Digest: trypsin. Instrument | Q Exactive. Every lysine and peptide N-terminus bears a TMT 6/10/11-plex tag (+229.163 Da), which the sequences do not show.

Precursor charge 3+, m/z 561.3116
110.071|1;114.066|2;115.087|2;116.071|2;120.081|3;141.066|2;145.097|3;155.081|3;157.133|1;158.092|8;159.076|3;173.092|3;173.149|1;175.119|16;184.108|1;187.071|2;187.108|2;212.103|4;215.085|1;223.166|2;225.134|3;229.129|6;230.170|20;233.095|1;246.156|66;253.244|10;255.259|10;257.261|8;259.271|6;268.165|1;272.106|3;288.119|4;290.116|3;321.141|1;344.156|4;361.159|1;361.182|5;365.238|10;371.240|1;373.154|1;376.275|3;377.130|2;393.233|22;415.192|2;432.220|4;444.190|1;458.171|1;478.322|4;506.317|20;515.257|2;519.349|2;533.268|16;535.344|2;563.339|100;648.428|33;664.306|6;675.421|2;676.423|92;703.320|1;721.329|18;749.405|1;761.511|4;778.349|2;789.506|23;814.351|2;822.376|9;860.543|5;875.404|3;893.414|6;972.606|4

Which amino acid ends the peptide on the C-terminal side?
R, arginine.

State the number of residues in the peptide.
14 residues in total.

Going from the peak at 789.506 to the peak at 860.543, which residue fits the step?
Observed difference: 71.037. Matching residue: alanine (A). Residue mass: 71.037.

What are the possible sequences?
1. YLGLLATGMTADAR	high

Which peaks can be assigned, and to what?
[(175.119, "y1"), (246.156, "y2"), (361.182, "y3"), (432.220, "y4"), (533.268, "y5"), (664.306, "y6"), (721.329, "y7"), (822.376, "y8"), (893.414, "y9"), (393.233, "b1"), (506.317, "b2"), (563.339, "b3"), (676.423, "b4"), (789.506, "b5"), (860.543, "b6"), (158.092, "y1-NH3"), (229.129, "y2-NH3"), (344.156, "y3-NH3"), (415.192, "y4-NH3"), (515.257, "y5-H2O"), (703.320, "y7-H2O"), (875.404, "y9-H2O"), (365.238, "a1"), (478.322, "a2"), (535.344, "a3"), (648.428, "a4"), (761.511, "a5"), (141.066, "int. TG-H2O"), (145.097, "int. AT-CO"), (155.081, "int. AT-H2O"), (159.076, "int. TG"), (173.092, "int. AT"), (187.071, "int. AD"), (215.085, "int. MT-H2O"), (233.095, "int. MT"), (272.106, "int. TGM-H2O"), (288.119, "int. TAD"), (290.116, "int. TGM"), (230.170, "intact tag")]

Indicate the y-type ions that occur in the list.
y1, y2, y3, y4, y5, y6, y7, y8 and y9.